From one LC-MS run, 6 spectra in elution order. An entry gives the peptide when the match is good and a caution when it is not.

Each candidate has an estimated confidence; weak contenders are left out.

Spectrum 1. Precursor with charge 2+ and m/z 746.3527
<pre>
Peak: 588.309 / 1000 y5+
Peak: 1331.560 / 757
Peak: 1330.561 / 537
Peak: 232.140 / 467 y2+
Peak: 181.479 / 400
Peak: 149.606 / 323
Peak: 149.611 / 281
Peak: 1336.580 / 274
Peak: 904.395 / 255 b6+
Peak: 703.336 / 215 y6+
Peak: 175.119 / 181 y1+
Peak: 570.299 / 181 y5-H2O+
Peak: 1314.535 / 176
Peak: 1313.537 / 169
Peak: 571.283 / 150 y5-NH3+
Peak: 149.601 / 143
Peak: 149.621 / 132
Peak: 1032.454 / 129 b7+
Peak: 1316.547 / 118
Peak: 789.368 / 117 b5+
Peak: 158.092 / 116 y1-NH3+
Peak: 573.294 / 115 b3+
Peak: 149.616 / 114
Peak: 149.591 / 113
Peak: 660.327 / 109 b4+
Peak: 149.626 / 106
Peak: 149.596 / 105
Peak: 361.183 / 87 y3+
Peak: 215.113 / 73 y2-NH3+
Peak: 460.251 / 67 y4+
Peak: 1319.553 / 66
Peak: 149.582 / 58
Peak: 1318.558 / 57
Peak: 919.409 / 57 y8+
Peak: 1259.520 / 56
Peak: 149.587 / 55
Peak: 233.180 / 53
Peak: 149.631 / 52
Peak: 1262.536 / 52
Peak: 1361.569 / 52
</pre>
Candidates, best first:
  (tmtpro)-D(-h2o)GNSEDQVEGR - 0.85

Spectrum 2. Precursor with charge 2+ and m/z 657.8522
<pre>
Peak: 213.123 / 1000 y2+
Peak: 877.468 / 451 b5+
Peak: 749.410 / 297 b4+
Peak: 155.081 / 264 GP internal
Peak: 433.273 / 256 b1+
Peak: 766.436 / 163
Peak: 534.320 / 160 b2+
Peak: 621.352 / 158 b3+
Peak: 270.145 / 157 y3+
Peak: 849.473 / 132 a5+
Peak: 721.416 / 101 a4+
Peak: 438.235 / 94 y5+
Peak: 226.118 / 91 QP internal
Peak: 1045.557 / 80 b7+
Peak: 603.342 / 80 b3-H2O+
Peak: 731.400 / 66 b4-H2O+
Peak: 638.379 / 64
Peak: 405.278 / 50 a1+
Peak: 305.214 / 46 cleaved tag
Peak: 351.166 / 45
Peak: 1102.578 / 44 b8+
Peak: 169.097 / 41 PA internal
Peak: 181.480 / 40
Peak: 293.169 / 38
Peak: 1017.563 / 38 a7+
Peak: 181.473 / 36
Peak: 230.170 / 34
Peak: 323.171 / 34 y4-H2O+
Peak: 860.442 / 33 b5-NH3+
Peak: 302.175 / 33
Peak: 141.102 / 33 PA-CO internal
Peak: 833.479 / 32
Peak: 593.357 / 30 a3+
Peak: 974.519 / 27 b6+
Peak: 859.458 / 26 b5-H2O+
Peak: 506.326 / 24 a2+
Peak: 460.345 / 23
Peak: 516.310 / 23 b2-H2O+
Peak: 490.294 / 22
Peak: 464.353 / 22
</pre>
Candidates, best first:
  (tmtpro)-QTSQQPAGPP - 0.99

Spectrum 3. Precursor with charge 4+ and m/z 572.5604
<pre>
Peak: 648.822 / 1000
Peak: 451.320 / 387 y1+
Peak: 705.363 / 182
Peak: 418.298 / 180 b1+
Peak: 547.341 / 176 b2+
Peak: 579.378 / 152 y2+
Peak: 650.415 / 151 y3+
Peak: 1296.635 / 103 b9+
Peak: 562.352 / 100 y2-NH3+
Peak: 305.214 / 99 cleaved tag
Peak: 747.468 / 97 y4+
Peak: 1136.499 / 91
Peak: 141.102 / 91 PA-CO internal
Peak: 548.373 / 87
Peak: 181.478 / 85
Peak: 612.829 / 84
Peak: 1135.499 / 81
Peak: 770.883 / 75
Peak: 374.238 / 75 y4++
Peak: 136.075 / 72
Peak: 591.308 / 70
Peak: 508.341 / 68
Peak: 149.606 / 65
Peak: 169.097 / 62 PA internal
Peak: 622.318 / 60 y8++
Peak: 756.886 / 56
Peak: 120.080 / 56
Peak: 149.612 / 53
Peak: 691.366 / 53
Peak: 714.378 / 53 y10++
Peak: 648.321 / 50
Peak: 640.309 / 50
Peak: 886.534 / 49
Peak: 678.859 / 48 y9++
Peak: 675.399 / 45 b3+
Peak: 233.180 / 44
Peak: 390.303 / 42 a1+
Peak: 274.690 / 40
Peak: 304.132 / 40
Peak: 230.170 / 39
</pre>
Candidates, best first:
  (tmtpro)-LEQGQAIDDLMPAQK(tmtpro), carrying a sodium ion in place of a proton (+21.982 Da) at an undetermined site - 0.90

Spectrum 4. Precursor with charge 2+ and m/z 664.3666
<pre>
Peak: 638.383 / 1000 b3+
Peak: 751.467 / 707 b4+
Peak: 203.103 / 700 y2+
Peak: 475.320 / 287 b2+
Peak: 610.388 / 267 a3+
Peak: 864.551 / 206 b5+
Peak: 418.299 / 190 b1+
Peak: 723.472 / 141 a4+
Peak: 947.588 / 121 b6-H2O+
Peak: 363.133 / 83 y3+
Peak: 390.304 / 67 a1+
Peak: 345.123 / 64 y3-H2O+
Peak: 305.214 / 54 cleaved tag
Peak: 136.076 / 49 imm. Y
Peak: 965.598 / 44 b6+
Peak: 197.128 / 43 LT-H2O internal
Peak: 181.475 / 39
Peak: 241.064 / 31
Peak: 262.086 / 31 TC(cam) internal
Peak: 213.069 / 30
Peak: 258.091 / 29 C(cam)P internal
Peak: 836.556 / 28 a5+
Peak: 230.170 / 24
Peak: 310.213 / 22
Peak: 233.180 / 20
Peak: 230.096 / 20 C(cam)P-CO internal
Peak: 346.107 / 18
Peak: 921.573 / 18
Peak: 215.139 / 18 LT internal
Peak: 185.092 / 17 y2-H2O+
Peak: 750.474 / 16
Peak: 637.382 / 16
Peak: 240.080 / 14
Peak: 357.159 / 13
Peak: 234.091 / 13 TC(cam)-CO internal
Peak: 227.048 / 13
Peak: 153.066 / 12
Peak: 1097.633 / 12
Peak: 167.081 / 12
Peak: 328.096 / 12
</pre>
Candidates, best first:
  (tmtpro)-LGYILTC(cam)PS - 0.99

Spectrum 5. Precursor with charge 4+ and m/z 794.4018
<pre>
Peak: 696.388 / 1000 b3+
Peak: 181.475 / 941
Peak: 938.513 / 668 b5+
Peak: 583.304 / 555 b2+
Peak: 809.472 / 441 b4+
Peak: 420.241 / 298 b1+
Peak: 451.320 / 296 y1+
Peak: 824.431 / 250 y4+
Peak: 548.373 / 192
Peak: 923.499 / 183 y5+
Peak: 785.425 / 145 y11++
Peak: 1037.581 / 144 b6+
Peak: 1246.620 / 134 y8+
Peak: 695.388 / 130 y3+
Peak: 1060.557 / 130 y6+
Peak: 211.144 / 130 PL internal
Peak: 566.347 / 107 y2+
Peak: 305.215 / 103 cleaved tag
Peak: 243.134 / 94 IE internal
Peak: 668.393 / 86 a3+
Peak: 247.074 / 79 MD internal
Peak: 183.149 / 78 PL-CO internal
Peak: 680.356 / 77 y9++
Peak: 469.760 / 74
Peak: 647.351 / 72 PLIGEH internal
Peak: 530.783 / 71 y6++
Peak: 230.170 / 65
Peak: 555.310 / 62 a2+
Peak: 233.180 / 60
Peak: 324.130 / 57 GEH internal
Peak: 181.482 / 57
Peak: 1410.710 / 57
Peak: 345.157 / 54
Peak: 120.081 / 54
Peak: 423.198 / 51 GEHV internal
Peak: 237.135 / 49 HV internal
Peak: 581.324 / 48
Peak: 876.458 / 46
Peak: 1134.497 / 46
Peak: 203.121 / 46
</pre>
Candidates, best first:
  (tmtpro)-DYIIEVMDSSM(ox)PLIGEHVEEDK(tmtpro) with an M+1 precursor - 0.50
  (tmtpro)-DYIIEVM(ox)DSSMPLIGEHVEEDK(tmtpro) with an M+1 precursor - 0.45

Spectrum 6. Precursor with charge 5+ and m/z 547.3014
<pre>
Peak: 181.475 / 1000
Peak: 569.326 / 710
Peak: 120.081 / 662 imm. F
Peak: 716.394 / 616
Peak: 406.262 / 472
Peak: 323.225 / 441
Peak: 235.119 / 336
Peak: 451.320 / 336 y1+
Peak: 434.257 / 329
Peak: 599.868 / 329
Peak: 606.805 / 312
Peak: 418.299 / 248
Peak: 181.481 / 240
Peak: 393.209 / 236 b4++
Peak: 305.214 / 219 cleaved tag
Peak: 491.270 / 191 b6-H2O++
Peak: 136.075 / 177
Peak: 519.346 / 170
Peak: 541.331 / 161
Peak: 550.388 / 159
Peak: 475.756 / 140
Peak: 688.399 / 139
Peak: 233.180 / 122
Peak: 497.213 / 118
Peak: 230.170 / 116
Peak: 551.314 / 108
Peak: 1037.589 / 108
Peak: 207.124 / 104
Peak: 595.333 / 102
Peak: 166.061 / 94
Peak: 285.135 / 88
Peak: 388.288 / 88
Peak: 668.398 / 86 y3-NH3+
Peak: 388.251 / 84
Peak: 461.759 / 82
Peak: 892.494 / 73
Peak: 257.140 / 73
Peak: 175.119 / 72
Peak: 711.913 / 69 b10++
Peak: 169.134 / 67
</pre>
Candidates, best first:
  (tmtpro)-DHIDITINPVQMLHDFSK(tmtpro) with an M+1 precursor - 0.30
  (tmtpro)-TYQNEVTGLWAQGRELMK(tmtpro) - 0.10

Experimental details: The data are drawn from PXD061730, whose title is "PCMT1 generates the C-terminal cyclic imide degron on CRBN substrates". Species listed for the study: Homo sapiens and Mus musculus. Recorded for this sample: run type: fraction series; material: hippocampus; tmt channels: wild type and Crbn knockout mice (4 each); fraction: 4. Cleavage enzyme: trypsin. Setup: Orbitrap Eclipse, HCD.